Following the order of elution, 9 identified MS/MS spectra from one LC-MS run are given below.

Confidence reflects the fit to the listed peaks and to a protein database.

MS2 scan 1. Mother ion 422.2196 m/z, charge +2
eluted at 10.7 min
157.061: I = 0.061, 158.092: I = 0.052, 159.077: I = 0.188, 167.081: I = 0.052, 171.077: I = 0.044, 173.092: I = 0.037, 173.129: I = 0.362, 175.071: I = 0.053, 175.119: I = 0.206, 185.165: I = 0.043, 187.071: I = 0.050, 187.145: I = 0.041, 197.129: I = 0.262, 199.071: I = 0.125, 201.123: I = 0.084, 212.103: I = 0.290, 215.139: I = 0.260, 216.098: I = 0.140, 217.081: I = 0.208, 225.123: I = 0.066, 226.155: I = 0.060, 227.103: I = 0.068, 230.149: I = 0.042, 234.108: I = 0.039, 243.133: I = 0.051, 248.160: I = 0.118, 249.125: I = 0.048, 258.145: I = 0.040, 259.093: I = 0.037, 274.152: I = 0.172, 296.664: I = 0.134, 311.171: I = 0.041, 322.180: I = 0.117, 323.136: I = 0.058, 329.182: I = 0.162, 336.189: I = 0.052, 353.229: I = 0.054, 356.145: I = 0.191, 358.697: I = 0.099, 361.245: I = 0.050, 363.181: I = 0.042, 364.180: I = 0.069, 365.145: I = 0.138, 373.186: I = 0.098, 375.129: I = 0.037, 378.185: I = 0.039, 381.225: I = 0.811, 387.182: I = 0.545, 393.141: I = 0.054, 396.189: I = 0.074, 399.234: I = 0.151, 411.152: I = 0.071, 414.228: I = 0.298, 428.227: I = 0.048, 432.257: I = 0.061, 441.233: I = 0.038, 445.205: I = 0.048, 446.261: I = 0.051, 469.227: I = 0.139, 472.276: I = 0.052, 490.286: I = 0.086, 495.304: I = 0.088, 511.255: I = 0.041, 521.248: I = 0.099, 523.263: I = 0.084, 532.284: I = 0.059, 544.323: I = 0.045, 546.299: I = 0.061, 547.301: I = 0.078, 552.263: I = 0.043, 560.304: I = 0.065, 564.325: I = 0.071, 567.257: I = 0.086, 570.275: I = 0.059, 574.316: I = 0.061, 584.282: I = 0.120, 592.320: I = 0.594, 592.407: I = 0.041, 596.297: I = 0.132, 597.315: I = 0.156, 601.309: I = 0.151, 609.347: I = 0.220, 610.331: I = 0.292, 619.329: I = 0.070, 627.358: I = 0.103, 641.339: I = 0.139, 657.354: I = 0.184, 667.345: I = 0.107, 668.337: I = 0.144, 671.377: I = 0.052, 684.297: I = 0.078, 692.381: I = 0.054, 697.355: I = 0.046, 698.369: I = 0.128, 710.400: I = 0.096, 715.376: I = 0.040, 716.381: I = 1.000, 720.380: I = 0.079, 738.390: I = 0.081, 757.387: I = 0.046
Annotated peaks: {"234.108": "y2 +QS", "445.205": "y4 +PN", "601.309": "y5 +R", "243.133": "b2 +EL", "399.234": "b3 +R", "610.331": "b5 +PN", "738.390": "b6 +Q", "216.098": "y2-H2O", "217.081": "y2-NH3", "584.282": "y5-NH3", "697.355": "y6-NH3", "225.123": "b2-H2O", "381.225": "b3-H2O", "592.320": "b5-H2O", "296.664": "b5-H2O(2+)", "720.380": "b6-H2O", "215.139": "a2", "710.400": "a6"}
Best match: ELRPNQS
Reliability: 85%
Mass error: +0.0 ppm; Backbone bonds with an ion: 4 of 6; From protein: Small ribosomal subunit protein bS16c (rps16, Q3C1G1); Observed mass: 842.425 Da

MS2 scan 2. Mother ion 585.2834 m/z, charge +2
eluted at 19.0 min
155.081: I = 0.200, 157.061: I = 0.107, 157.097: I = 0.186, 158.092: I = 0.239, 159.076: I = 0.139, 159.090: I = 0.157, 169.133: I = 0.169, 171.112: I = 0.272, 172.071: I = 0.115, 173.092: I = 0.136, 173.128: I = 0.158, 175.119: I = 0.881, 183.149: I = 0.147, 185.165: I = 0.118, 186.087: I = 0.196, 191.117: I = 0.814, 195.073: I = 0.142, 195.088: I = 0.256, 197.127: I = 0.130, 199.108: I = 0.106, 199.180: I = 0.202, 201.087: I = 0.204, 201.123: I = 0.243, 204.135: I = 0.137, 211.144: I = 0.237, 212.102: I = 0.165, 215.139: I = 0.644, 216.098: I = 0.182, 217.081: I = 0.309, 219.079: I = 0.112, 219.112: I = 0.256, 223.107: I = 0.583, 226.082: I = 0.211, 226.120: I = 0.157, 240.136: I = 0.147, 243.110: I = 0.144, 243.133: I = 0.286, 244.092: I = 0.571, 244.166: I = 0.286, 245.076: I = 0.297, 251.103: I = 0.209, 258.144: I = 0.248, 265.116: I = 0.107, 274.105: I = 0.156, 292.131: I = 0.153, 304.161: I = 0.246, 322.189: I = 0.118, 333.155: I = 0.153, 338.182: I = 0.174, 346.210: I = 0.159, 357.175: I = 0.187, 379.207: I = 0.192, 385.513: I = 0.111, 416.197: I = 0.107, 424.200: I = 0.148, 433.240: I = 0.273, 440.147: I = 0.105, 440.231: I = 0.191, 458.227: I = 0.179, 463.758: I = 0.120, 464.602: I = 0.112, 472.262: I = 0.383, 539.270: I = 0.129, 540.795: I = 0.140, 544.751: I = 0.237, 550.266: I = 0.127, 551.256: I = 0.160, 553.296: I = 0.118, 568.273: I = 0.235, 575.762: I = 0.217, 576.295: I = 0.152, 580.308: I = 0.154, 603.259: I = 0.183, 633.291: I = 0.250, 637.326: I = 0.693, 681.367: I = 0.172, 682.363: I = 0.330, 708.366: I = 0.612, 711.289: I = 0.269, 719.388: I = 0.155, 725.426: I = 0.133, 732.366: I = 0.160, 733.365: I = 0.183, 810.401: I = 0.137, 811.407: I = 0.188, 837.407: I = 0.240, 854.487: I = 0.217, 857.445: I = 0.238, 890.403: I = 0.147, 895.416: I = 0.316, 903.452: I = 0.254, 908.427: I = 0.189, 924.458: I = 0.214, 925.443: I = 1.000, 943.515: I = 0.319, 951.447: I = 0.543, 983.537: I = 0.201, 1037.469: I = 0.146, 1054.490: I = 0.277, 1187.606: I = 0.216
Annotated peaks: {"346.210": "y3 +AQK", "433.240": "y4 +S", "580.308": "y5 +F", "637.326": "y6 +G", "708.366": "y7 +A", "837.407": "y8 +E", "951.447": "y9 +N", "219.112": "b2 +AF", "333.155": "b3 +N", "258.144": "y2-NH3", "191.117": "a2"}
Best match: AFNEAGFSAQK
Reliability: 99%
Mass error: +0.8 ppm; Backbone bonds with an ion: 7 of 10; Observed mass: 1168.552 Da

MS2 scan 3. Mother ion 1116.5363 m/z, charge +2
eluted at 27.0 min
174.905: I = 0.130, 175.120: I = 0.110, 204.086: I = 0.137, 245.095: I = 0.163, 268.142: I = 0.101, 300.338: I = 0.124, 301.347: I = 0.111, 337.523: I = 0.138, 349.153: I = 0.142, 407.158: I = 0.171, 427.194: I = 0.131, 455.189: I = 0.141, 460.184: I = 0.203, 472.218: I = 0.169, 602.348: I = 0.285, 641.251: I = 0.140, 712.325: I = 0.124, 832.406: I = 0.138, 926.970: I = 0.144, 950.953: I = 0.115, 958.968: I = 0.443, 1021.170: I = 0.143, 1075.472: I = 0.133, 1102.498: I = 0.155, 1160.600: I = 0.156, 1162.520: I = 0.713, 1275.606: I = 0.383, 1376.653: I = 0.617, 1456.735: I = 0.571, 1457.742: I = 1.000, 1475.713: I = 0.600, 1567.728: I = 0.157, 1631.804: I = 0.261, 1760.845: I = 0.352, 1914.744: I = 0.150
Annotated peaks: {"602.348": "y6", "832.406": "y8 +DD", "1075.472": "y10 +QD", "1162.520": "y11 +S", "1275.606": "y12 +L", "1376.653": "y13 +T", "1475.713": "y14 +V", "1631.804": "y16 +GV", "1760.845": "y17 +E", "472.218": "b5", "455.189": "b5-NH3", "641.251": "b7-NH3"}
Best match: GNSNVEGVVTLSQDDDGPTTVK
Reliability: 90%
Mass error: +1.2 ppm; Backbone bonds with an ion: 9 of 21; Observed mass: 2231.058 Da

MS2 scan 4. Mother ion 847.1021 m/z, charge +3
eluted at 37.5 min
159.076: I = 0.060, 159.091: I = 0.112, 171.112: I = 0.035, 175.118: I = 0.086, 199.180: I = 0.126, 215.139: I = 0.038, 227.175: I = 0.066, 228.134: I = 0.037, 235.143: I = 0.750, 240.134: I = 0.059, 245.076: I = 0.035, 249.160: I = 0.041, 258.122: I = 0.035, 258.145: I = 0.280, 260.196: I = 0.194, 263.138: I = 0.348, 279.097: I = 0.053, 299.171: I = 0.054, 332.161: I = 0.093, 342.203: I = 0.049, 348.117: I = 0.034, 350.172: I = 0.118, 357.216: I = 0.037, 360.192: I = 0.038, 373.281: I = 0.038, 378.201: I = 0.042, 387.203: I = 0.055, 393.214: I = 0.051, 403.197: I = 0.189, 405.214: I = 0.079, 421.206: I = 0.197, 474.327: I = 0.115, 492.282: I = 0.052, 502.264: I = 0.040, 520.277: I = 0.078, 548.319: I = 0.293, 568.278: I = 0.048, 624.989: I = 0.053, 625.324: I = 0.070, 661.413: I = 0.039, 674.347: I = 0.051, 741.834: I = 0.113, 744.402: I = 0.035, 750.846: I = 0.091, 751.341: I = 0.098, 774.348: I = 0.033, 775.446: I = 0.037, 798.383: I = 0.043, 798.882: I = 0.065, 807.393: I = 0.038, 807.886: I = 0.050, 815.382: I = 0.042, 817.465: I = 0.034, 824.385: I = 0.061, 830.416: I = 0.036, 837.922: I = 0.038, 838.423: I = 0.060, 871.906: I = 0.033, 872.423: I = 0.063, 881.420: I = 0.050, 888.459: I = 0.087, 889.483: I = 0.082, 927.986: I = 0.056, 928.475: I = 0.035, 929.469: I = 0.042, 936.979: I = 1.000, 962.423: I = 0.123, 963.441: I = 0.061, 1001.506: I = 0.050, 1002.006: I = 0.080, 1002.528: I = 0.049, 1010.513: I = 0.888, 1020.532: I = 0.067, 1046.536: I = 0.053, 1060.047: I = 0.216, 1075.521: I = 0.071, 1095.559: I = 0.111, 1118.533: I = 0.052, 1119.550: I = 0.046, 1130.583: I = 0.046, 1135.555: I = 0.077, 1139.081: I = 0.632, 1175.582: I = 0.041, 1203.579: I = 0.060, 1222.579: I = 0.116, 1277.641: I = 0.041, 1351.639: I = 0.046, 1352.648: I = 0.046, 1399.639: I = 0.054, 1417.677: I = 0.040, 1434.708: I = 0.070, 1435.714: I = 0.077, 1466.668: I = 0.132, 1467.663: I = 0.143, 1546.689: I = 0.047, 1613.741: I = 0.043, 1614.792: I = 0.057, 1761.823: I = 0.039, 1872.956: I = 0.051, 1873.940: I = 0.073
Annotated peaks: {"260.196": "y2 +IK", "373.281": "y3 +I", "474.327": "y4 +T", "817.465": "y7 +EVD", "837.922": "y15(2+)", "888.459": "y16(2+) +T", "1872.956": "y17 +P", "936.979": "y17(2+)", "1010.513": "y18(2+) +F", "1060.047": "y19(2+) +V", "1095.559": "y20(2+) +A", "1139.081": "y21(2+) +S", "263.138": "b2 +YV", "350.172": "b3 +S", "421.206": "b4 +A", "520.277": "b5 +V", "928.475": "y17-NH3(2+)", "1001.506": "y18-H2O(2+)", "1002.006": "y18-NH3(2+)", "332.161": "b3-H2O", "403.197": "b4-H2O", "502.264": "b5-H2O", "235.143": "a2", "393.214": "a4", "492.282": "a5", "159.076": "internal SA", "171.112": "internal AV", "199.180": "internal II-CO", "215.139": "internal TI", "227.175": "internal II", "240.134": "internal VSA-H2O", "245.076": "internal DE", "258.145": "internal VSA", "405.214": "internal SAVF", "838.423": "y15(2+) M+1"}
Best match: YVSAVFPTGTEELRGDEVDTIIK
Reliability: 99%
Mass error: -0.3 ppm; Backbone bonds with an ion: 11 of 22; Observed mass: 2538.284 Da

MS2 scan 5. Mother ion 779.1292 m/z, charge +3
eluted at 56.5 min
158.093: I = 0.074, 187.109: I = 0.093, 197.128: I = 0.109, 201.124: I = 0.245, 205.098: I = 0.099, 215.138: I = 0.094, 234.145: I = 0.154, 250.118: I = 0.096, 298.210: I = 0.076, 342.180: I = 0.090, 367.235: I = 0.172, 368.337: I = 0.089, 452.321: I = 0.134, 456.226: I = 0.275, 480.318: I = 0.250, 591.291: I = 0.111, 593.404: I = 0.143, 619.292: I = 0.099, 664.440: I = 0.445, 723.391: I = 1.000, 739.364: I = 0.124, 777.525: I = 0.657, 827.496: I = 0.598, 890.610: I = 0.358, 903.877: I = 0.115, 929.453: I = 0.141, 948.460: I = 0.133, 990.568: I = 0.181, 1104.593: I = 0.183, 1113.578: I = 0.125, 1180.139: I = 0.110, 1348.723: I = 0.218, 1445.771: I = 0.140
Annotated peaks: {"234.145": "y2 +SK", "827.496": "y8", "990.568": "y9 +Y", "1104.593": "y10 +N", "1348.723": "y12 +PF", "1445.771": "y13 +P", "723.391": "y13(2+)", "480.318": "b5", "593.404": "b6 +I", "777.525": "b8 +LA", "890.610": "b9 +I", "452.321": "a5", "187.109": "internal VS", "197.128": "internal PV", "298.210": "internal ILA", "342.180": "internal PPF", "367.235": "internal PLGV", "456.226": "internal PPFN"}
Best match: IPLGVILAIPPFNYPVNLAVSK
Reliability: 90%
Mass error: -2.5 ppm; Backbone bonds with an ion: 9 of 21; Observed mass: 2334.366 Da

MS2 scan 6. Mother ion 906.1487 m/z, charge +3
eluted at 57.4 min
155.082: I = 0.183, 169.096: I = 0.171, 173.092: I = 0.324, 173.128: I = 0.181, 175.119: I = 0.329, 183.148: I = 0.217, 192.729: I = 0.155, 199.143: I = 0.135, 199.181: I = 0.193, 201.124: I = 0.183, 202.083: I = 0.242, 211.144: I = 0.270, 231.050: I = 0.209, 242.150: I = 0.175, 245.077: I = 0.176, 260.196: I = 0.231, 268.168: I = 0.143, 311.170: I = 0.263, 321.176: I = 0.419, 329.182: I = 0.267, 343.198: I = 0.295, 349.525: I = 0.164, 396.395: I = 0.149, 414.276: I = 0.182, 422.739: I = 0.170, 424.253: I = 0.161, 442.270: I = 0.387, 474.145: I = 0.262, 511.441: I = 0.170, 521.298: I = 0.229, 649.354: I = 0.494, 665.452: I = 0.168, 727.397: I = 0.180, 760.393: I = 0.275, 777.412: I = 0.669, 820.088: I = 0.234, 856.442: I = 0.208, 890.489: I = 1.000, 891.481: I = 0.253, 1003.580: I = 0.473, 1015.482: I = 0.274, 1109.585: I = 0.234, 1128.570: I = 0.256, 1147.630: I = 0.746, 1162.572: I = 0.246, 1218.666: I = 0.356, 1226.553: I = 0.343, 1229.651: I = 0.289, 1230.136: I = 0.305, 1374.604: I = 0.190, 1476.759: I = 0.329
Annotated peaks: {"321.176": "y3 +SSK", "521.298": "y5 +SL", "649.354": "y6 +Q", "777.412": "y7 +Q", "890.489": "y8 +I", "1003.580": "y9 +L", "1147.630": "y11 +GS", "1218.666": "y12 +A", "1476.759": "y15 +GSN", "173.092": "b2 +TA", "343.198": "b4 +IG", "442.270": "b5 +V", "727.397": "b8 +LGD", "760.393": "y7-NH3", "155.082": "b2-H2O", "268.168": "b3-H2O", "424.253": "b5-H2O", "1109.585": "b12-H2O", "173.128": "internal SL-CO", "201.124": "internal SL", "202.083": "internal SN", "242.150": "internal IQ", "311.170": "internal QSL-H2O", "329.182": "internal QSL"}
Best match: TAIGVLGDLADTLGSNAGSLIQQSLSSK
Reliability: 90%
Mass error: -1.8 ppm; Backbone bonds with an ion: 13 of 27; Observed mass: 2715.424 Da

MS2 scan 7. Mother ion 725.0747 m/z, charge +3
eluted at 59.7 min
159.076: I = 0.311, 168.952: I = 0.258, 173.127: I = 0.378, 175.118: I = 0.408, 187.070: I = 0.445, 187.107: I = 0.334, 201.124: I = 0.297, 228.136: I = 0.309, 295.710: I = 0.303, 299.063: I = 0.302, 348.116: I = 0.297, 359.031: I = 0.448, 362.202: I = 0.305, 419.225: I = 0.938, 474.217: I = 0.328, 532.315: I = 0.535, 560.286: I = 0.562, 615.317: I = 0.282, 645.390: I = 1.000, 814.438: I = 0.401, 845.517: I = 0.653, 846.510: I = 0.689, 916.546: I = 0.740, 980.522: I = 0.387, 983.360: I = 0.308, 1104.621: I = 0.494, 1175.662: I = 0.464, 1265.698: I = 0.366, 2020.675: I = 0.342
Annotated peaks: {"362.202": "y4", "419.225": "y5 +G", "532.315": "y6 +L", "645.390": "y7 +I", "845.517": "y9 +SI", "916.546": "y10 +A", "1104.621": "y12 +ST", "1175.662": "y13 +A", "187.070": "b2 +AD", "474.217": "b5 +VST", "814.438": "b9", "980.522": "b11-H2O", "159.076": "a2", "173.127": "internal TV-CO", "187.107": "internal VS", "201.124": "internal TV"}
Best match: ADVSTVALGIAASTASIILGGGTK
Reliability: 90%
Mass error: +1.0 ppm; Backbone bonds with an ion: 11 of 23; Observed mass: 2172.202 Da

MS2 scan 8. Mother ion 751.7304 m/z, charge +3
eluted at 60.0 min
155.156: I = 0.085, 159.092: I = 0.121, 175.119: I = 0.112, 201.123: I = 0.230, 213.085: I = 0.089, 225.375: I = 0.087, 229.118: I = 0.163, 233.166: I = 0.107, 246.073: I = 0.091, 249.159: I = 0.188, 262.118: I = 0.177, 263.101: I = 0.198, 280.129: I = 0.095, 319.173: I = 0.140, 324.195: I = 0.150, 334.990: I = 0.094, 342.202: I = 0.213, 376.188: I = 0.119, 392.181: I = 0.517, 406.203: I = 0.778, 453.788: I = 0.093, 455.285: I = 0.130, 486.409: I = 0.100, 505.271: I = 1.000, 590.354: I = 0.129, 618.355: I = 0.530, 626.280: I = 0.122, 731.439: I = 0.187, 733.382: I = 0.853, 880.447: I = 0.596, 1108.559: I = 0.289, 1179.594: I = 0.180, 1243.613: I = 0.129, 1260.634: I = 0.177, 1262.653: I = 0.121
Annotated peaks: {"175.119": "y1 +R", "319.173": "y3 +SG", "406.203": "y4 +S", "733.382": "y7 +DLV", "880.447": "y8 +F", "1108.559": "y10 +DL", "1179.594": "y11 +A", "392.181": "b3 +LYD", "505.271": "b4 +L", "618.355": "b5 +L", "731.439": "b6 +L", "1260.634": "b11", "1262.653": "y12-H2O", "1243.613": "b11-NH3", "249.159": "a2", "590.354": "a5", "201.123": "internal DL-CO", "229.118": "internal DL", "263.101": "internal FD", "342.202": "internal DLL", "376.188": "internal DLF", "455.285": "internal DLLL"}
Best match: LYDLLLQNTADLFDLVSSGR
Reliability: 99%
Mass error: +0.2 ppm; Backbone bonds with an ion: 12 of 19; Observed mass: 2252.169 Da

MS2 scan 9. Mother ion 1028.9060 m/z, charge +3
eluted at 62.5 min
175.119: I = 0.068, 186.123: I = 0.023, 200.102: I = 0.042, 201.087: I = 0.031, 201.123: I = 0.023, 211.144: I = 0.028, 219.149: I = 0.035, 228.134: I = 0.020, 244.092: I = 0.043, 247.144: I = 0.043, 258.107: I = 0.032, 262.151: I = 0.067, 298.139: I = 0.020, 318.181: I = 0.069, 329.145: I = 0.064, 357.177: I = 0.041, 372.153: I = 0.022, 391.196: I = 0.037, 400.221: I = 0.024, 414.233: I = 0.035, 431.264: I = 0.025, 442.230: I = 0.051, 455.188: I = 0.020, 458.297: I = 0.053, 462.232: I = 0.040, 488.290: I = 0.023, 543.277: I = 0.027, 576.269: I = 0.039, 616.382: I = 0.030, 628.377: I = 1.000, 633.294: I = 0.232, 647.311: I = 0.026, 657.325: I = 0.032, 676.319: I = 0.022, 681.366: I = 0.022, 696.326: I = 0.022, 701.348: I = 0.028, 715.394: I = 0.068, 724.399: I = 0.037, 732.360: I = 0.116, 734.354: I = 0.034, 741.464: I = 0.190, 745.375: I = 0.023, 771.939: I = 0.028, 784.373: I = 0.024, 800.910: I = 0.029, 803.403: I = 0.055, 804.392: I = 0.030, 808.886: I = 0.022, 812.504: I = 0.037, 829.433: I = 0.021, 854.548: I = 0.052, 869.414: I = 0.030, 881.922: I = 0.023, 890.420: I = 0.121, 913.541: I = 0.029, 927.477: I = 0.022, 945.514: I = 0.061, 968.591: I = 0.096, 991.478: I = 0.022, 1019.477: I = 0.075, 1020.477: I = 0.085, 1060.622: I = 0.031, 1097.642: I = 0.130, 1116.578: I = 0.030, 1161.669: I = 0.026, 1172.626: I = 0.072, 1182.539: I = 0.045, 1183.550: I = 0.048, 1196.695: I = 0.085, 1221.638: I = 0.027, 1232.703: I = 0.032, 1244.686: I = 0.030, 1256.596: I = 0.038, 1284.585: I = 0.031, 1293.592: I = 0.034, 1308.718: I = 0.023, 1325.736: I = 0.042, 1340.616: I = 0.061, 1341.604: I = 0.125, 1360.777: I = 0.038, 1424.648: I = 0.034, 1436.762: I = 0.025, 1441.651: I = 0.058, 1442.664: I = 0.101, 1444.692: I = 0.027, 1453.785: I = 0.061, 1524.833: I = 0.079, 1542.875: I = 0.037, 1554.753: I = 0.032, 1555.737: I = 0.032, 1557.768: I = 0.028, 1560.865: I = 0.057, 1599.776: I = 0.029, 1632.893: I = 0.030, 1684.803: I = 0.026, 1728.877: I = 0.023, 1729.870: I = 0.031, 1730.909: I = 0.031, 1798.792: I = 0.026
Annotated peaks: {"175.119": "y1 +R", "628.377": "y6", "741.464": "y7 +I", "854.548": "y8 +L", "968.591": "y9 +N", "1097.642": "y10 +E", "1196.695": "y11 +V", "1325.736": "y12 +E", "1453.785": "y13 +Q", "1524.833": "y14 +A", "247.144": "b2 +VF", "318.181": "b3 +A", "431.264": "b4 +L", "488.290": "b5 +G", "616.382": "b6 +K", "812.504": "b8 +PV", "913.541": "b9 +T", "1060.622": "b10 +F", "1161.669": "b11 +T", "1232.703": "b12 +A", "1360.777": "b13 +Q", "724.399": "b14(2+) +S", "1560.865": "b15 +I", "1172.626": "b22(2+)", "1308.718": "y12-NH3", "1436.762": "y13-NH3", "715.394": "b14-H2O(2+)", "1542.875": "b15-H2O", "771.939": "b15-H2O(2+)", "219.149": "a2", "186.123": "internal GK", "200.102": "internal AQ", "201.123": "internal VT", "211.144": "internal IP", "228.134": "internal NL", "244.092": "internal EN", "258.107": "internal QE", "329.145": "internal AQE", "357.177": "internal QEV", "400.221": "internal AQSI", "442.230": "internal IAQE"}
Best match: VFALGKPVTFTAQSIAQEVENLIPSGLVR
Reliability: 99%
Mass error: -1.9 ppm; Backbone bonds with an ion: 22 of 28; Observed mass: 3083.696 Da

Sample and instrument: The sample material stems from Nicotiana benthamiana. Sample conditions: material: leaf; treatment: biotin labelling; time: 2 h; extract: streptavidin enrichment of biotinylated proteins. Protein cleavage by trypsin. The instrument in this experiment was Q Exactive; ions were fragmented by HCD.